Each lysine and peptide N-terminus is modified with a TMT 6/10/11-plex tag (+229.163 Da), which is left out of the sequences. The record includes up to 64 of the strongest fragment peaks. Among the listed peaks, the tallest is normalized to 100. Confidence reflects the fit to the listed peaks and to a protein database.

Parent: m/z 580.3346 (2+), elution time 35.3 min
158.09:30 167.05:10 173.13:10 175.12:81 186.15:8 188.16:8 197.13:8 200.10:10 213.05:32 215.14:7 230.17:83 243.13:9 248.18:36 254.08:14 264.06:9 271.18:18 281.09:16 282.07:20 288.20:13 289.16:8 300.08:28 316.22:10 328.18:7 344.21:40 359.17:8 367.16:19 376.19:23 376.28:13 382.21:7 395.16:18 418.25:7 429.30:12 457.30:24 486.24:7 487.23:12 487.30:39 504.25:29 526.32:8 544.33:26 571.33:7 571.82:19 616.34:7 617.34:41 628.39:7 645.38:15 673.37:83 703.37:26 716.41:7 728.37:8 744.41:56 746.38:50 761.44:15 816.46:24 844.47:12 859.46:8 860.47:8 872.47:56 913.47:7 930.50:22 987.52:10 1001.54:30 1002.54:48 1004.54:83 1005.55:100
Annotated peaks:
* 175.12 = y1 +R
* 288.20 = y2 +L
* 616.34 = y5 +AEQ
* 703.37 = y6 +S
* 816.46 = y7 +I
* 344.21 = b1 +N
* 457.30 = b2 +I
* 544.33 = b3 +S
* 744.41 = b5 +AE
* 872.47 = b6 +Q
* 158.09 = y1-NH3
* 271.18 = y2-NH3
* 526.32 = b3-H2O
* 316.22 = a1
* 429.30 = a2
* 716.41 = a5
* 844.47 = a6
* 571.33 = precursor-H2O²⁺
* 571.82 = precursor-NH3²⁺
* 230.17 = intact tag
Best match: NISAEQLR, 75% or NISEAQLR, 25%
Two adjacent residues could be the other way round.

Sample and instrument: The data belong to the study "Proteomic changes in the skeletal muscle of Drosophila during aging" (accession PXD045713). The sample analysed here came from Drosophila melanogaster. Recorded for this sample: run type: fraction series; strain: w1118; material: thorax (skeletal muscle), male; mixed conditions: age 1 week and 8 weeks; fraction: 13. The peptides result from digestion with trypsin. Fragmentation: HCD; instrument: Orbitrap Fusion.